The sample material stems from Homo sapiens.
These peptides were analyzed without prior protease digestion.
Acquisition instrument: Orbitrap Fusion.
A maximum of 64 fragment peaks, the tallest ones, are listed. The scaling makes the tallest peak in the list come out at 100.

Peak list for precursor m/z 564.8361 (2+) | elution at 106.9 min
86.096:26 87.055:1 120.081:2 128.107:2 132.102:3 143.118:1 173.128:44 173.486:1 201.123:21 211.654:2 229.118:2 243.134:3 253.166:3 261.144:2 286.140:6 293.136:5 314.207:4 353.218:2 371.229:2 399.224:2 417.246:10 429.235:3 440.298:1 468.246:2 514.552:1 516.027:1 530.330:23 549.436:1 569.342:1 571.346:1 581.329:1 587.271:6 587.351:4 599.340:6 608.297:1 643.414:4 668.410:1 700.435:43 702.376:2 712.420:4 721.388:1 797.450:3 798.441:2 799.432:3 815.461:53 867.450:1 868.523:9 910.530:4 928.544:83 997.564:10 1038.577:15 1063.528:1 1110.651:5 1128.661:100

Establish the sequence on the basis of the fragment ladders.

The precursor at m/z 564.8361, charge 2+, has a neutral mass of 1127.658 Da.

y ladder from the C-terminus, baseline water + proton = 19.018:
y1 132.102: +113.084 = L/I
y2 261.144: +129.042 = E
y3 417.246: +156.102 = R
y4 530.330: +113.084 = L/I
y5 643.414: +113.084 = L/I
y6 700.435: +57.021 = G
y7 815.461: +115.026 = D
y8 928.544: +113.083 = L/I
Taking the last y ion from MH+ leaves 200.12 = tentatively L/I + S, or T + V, order unknown

The b ions, taken from the N-terminus, build up from a proton (1.007):
b2 201.123: +200.116 = tentatively L/I + S, or T + V, order unknown
b3 314.207: +113.084 = L/I
b4 429.235: +115.028 = D
b6 599.340: +170.105 = tentatively A + V, or G + L/I, order unknown
b7 712.420: +113.080 = L/I
b8 868.523: +156.103 = R
b9 997.564: +129.041 = E
From the last b ion up to MH+ less water: 113.09 = L/I

Result: {200.116}LDGLLREL, incomplete where a mass is shown. Read L as L or I.

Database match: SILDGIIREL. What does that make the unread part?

SI weighs 200.116, for the gap of 200.116.
Whole peptide: calculated 1127.655 Da, measured 1127.658.

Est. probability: 99%
Explained peaks: imm(L/I) 86.096, y1 132.102, a2 173.128, b2 201.123, internal-LD 229.118, y2-H2O 243.134, y2 261.144, internal-LDG 286.140, b3 314.207, internal-ILDG 399.224, y3 417.246, b4 429.235, internal-GIIR 440.298, b5-H2O 468.246, y4 530.330, a6 571.346, b6-H2O 581.329, b6 599.340, y5 643.414, y6 700.435, b7 712.420, y7-H2O 797.450, y7-NH3 798.441, y7 815.461, b8 868.523, y8-H2O 910.530, y8 928.544, b9 997.564, parent 1128.661